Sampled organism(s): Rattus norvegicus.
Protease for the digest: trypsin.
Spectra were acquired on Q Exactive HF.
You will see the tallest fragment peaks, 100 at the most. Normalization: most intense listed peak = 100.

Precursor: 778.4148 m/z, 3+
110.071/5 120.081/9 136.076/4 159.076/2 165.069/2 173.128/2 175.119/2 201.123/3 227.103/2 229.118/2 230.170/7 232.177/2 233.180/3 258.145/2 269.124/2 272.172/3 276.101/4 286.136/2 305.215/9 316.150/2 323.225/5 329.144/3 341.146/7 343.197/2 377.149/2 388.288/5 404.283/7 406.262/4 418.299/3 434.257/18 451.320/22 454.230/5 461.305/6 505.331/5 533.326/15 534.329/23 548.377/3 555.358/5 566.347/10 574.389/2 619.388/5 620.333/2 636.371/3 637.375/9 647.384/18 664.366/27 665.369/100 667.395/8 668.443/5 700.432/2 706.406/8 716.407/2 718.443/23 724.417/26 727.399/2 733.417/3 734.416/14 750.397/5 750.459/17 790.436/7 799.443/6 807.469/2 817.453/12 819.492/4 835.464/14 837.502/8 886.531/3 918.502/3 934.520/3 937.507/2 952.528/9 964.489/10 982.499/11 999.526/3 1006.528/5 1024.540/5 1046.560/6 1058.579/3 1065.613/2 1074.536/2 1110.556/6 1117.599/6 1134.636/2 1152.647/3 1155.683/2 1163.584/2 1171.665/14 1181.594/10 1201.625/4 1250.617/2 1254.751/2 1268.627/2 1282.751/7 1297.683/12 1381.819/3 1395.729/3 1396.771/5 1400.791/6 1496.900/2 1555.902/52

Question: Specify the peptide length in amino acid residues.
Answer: Its length is 16 residues.

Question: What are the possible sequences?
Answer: (tmtpro)-VGWSTM(ox)QASLDLGTDK(tmtpro)
Chance of being right: 0.99
Alternatives: nothing close

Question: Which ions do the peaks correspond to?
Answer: 724.42 y4+; 451.32 y1+; 647.38 b3+; 835.46 b5+; 734.42 b4+; 817.45 b5-H2O+; 982.50 b6+; 1181.59 b8+; 964.49 b6-H2O+; 566.35 y2+; 952.53 y6+; 305.22 cleaved tag; 667.40 y3+; 706.41 y4-H2O+; 837.50 y5+; 404.28 b1+; 1110.56 b7+; 1046.56 b7-CH4SO+; 1117.60 b8-CH4SO+; 461.31 b2+; 619.39 a3+; 819.49 y5-H2O+; 934.52 y6-H2O+; 1152.65 y8+; 918.50 b6-CH4SO+; 316.15 int(SLD); 716.41 b4-H2O+; 1250.62 b9-H2O+; 377.15 int(TM(ox)Q); 1065.61 y7+; 1163.58 b8-H2O+; 1268.63 b9+; 807.47 a5+; 1134.64 y8-H2O+

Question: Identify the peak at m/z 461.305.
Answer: At m/z 461.305: b2+, corresponding to the first 2 residues (VG), charge 1+.

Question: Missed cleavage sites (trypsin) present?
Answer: No.